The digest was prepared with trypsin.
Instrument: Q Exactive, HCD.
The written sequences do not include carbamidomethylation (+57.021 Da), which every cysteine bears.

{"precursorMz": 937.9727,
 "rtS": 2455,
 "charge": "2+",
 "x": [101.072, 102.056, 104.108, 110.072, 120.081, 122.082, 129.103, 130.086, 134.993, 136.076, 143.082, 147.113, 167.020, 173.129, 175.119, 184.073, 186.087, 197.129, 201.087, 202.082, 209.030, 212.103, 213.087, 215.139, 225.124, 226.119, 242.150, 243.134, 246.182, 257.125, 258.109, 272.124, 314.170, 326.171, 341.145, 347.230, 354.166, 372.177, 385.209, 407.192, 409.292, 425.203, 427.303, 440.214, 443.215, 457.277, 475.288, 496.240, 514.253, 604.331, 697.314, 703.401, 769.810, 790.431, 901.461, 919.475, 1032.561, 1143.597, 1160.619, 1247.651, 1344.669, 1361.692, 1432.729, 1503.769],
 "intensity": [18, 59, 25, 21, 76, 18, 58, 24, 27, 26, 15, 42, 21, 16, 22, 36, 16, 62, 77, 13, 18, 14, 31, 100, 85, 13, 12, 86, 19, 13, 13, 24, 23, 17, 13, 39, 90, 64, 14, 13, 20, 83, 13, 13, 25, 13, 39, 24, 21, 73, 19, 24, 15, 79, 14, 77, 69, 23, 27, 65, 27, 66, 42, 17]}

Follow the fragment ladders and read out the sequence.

Converting the precursor at m/z 937.9727 (2+) to neutral mass gives 1873.931 Da.

y series (read from the C-terminus; start 19.018, water plus a proton):
y1 147.113: +128.095 = K
y2 246.182: +99.069 = V
y3 347.230: +101.048 = T
y4 475.288: +128.058 = Q
y5 604.331: +129.043 = E
y6 703.401: +99.070 = V
y7 790.431: +87.030 = S
y8 919.475: +129.044 = E
y9 1032.561: +113.086 = L/I
y10 1160.619: +128.058 = Q
y11 1247.651: +87.032 = S
y12 1361.692: +114.041 = N
y13 1432.729: +71.037 = A
y14 1503.769: +71.040 = A
From the end of the y ladder to the whole peptide (MH+): 371.17 = a stretch of undetermined residues

Start at 1.007 (a proton) and follow the b series from the N-terminus:
b2 243.134: +242.127 = a gap that may be E + L/I, or K + N (this step gives no order)
b3 372.177: +129.043 = E
b4 443.215: +71.038 = A
b5 514.253: +71.038 = A

Combined: [242.127 Da]EAANSQLESVEQTVK. These steps give only the mass of each gap. L is written for L/I.

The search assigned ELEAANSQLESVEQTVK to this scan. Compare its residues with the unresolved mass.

- EL: calculated 242.127, observed 242.127
Calculated mass 1873.927 Da; observed 1873.931 Da.

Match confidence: 99%
Ion assignments:
ion	m/z
y1	147.113
y2	246.182
y3	347.230
y4	475.288
y5	604.331
y6	703.401
y7	790.431
y8	919.475
y9	1032.561
y10	1160.619
y11	1247.651
y12	1361.692
y13	1432.729
y14	1503.769
b2	243.134
b3	372.177
b4	443.215
b5	514.253
y1-H2O	129.103
y1-NH3	130.086
y4-H2O	457.277
y8-H2O	901.461
y10-NH3	1143.597
y12-NH3	1344.669
b2-H2O	225.124
b3-H2O	354.166
b4-H2O	425.203
b5-H2O	496.240
b7-H2O	697.314
a1	102.056
a2	215.139
internal AA	143.082
internal NS-H2O	184.073
internal AN	186.087
internal EA	201.087
internal NS	202.082
internal QL	242.150
internal AAN	257.125
internal EQ	258.109
internal EAA	272.124
internal LEA	314.170
internal LEAA	385.209
Imm-Q	101.072